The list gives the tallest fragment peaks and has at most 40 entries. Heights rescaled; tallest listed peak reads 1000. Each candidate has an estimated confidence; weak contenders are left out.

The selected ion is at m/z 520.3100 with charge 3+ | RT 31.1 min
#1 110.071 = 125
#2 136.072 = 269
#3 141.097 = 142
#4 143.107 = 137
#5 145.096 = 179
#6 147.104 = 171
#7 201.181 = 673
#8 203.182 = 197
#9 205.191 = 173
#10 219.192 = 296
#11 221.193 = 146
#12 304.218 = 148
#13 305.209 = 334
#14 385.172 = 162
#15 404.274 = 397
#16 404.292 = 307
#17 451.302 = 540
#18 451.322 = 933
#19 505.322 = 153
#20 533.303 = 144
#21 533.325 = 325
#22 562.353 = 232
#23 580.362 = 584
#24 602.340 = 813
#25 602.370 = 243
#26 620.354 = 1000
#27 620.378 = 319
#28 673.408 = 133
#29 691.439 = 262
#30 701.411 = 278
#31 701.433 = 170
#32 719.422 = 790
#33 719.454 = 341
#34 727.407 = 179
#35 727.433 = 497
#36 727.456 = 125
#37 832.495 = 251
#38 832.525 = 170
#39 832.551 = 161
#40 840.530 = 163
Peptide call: (+304.21)-VESVLFEK(+304.21) (prob. 99%)
Chemical formula: C58[13C]14H119N15[15N]2O20 | Calculated monoisotopic mass: 1557.9228 Da | Mass error: -9.4 ppm | Share of listed intensity explained: 51% | Cleavages seen: 7 of 7 | Neutral mass: 1557.908 Da
Assignments:
m/z 451.322: y1
m/z 580.362: y2
m/z 727.433: y3
m/z 840.530: y4
m/z 404.274: b1
m/z 533.325: b2
m/z 620.354: b3
m/z 719.422: b4
m/z 832.495: b5
m/z 562.353: y2-H2O
m/z 602.340: b3-H2O
m/z 701.411: b4-H2O
m/z 505.322: a2

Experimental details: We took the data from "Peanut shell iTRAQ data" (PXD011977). The sample originates from Arachis hypogaea. Recorded for this sample: run type: fraction series; material: shell; extract: high-pH reversed-phase peptide fraction; itraq channels: mixed treatment conditions. The proteins underwent trypsin digestion. Instrument: TripleTOF 5600.